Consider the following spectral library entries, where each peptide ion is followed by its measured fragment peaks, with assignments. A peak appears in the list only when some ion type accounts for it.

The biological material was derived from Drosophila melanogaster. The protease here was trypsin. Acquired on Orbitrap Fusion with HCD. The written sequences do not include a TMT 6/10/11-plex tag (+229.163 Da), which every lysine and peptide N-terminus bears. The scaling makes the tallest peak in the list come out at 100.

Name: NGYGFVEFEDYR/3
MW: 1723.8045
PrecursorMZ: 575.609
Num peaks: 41
120.081 58 F immonium
136.076 12 Y immonium
158.093 4 y1-NH3
175.119 13 y1
201.124 4 internal VE-CO
229.118 5 internal VE
230.170 7 cleaved tag
245.077 2 internal ED
249.123 7 internal EF-CO
251.103 4 internal DY-CO
259.108 3 internal EF-H2O
277.118 3 internal EF
279.098 2 internal DY
316.218 1 a1
321.156 8 y2-NH3
338.182 83 y2
344.213 7 b1
373.240 2 a2
392.145 4 internal FED
401.235 16 b2
436.183 3 y3-NH3
453.209 12 y3
536.303 12 a3
564.243 4 y4-H2O
564.298 24 b3
565.225 1 y4-NH3
582.252 13 y4
593.325 6 a4
604.293 1 b4-NH3
621.320 100 b4
712.293 1 y5-NH3
729.321 30 y5
740.394 46 a5
768.388 60 b5
839.462 4 a6
840.353 10 y6-H2O
858.364 31 y6
867.457 9 b6
957.432 9 y7
968.505 1 a7
996.500 6 b7
Probability correct: 0.99

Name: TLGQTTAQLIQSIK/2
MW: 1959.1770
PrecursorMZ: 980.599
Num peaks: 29
230.170 100 cleaved tag
303.222 5 a1
331.218 15 b1
376.275 47 y1
416.306 3 a2
444.301 9 b2
473.327 4 a3
489.359 11 y2
501.323 7 b3
576.391 13 y3
601.387 4 a4
629.381 11 b4
702.434 3 a5
704.450 13 y4
730.429 6 b5
813.465 3 b6-H2O
817.534 7 y5
831.477 8 b6
902.517 7 b7
930.617 7 y6
972.091 7 parent-NH3(2+)
1002.576 3 a8
1030.573 17 b8
1058.679 4 y7
1129.716 4 y8
1143.655 10 b9
1230.758 3 y9
1256.741 7 b10
1384.793 3 b11
Probability correct: 0.99

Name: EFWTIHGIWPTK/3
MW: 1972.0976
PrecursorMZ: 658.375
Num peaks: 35
159.092 11 W immonium
167.093 3 internal HG-CO
195.088 17 internal HG
199.108 2 internal PT
230.170 17 cleaved tag
287.692 3 y3(2+)
308.172 9 internal IHG
331.218 2 a1
359.213 8 b1
376.276 27 y1
459.313 2 y2-H2O
477.324 16 y2
478.287 2 a2
506.282 12 b2
522.280 17 b6(2+)
522.781 18 b6(2+) isotope
550.791 34 b7(2+)
551.292 39 b7(2+) isotope
556.366 3 y3-H2O
574.377 100 y3
607.333 3 b8(2+)
607.834 3 b8(2+) isotope
664.365 3 a3
692.361 16 b3
743.429 3 y4-NH3
760.457 30 y4
765.414 5 a4
775.399 17 b4-H2O
793.409 50 b4
873.541 3 y5
878.499 7 a5
888.483 11 b5-H2O
906.494 38 b5
930.563 9 y6
1100.574 2 b7
Probability correct: 0.99

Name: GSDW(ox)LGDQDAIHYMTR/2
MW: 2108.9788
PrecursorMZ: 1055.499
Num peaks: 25
158.092 4 y1-NH3
175.119 24 y1
230.170 53 cleaved tag
259.140 8 y2-NH3
259.197 4 a1
276.166 7 y2
287.191 10 b1
322.187 5 internal AIH
346.229 7 a2
374.223 9 b2
489.250 100 b3
570.271 4 y4
691.326 11 b4
707.328 6 y5
776.414 4 a5
804.408 5 b5
891.450 20 y7
976.457 14 b7
1006.476 4 y8
1134.535 12 y9
1219.541 11 b9
1290.578 11 b10
1306.580 4 y11
1403.660 8 b11
1621.742 6 y13
Probability correct: 0.99